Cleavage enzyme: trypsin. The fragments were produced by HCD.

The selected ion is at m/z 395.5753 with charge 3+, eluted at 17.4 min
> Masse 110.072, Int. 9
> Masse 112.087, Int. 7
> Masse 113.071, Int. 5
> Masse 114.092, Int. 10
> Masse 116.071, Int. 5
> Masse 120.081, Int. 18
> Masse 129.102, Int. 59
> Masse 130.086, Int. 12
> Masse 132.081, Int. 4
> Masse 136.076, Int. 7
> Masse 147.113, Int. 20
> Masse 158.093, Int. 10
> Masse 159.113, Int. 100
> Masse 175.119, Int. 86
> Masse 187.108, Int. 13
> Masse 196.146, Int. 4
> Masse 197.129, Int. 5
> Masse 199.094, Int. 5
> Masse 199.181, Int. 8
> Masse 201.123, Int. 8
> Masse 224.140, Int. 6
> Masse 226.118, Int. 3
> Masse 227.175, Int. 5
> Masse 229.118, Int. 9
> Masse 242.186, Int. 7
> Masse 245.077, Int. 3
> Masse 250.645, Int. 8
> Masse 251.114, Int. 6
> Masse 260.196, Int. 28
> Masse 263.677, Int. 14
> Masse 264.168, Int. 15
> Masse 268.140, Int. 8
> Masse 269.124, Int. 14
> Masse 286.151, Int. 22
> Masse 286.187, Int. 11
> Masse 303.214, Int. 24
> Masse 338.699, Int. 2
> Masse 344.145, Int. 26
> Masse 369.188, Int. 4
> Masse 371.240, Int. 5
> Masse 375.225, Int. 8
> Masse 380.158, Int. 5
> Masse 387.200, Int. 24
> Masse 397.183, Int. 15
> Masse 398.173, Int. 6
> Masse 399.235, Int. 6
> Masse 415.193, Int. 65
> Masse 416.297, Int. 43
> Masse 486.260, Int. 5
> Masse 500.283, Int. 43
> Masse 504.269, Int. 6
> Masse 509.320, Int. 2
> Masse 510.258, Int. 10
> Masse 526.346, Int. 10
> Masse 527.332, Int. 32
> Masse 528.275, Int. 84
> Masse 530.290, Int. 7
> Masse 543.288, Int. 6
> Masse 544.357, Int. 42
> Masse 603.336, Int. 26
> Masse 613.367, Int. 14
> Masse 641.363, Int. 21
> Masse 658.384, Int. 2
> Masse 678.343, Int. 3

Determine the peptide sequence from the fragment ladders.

The uncharged mass of the precursor at m/z 395.5753 (3+) is 1183.704 Da.

In the y series, reading runs from the C-terminus and begins at water plus a proton (19.018):
y1 175.119: +156.101 = R
y2 303.214: +128.095 = K
y3 416.297: +113.083 = L/I
y4 544.357: +128.060 = Q
Difference between MH+ and the last y ion: 640.35 = a gap, not read here

In the b series, reading runs from the N-terminus and begins at a proton (1.007):
b2 286.151: +285.144 = a mass that would fit E + R, or V + W
b3 415.193: +129.042 = E
b4 528.275: +113.082 = L/I
b5 641.363: +113.088 = L/I

So far the sequence reads <285.144>ELLQLKR, with masses in place of the unread parts. Mass does not tell L from I, so L stands for either.

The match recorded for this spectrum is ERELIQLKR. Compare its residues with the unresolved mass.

285.144 = ER (calculated 285.144)
Total: 1183.704 Da calculated, 1183.704 Da from the precursor.

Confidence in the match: confident
Peak labels: 112.087 imm. R-NH3; 158.093 y1-NH3+; 175.119 y1+; 199.094 b3-H2O++; 199.181 internal-LI-CO; 227.175 internal-LI; 242.186 internal-LK; 264.168 y4-NH3++; 268.140 b2-H2O+; 269.124 b2-NH3+; 286.151 b2+; 286.187 y2-NH3+; 303.214 y2+; 387.200 a3+; 397.183 b3-H2O+; 399.235 internal-REL; 415.193 b3+; 416.297 y3+; 500.283 a4+; 526.346 y4-H2O+; 527.332 y4-NH3+; 528.275 b4+; 544.357 y4+; 613.367 a5+; 641.363 b5+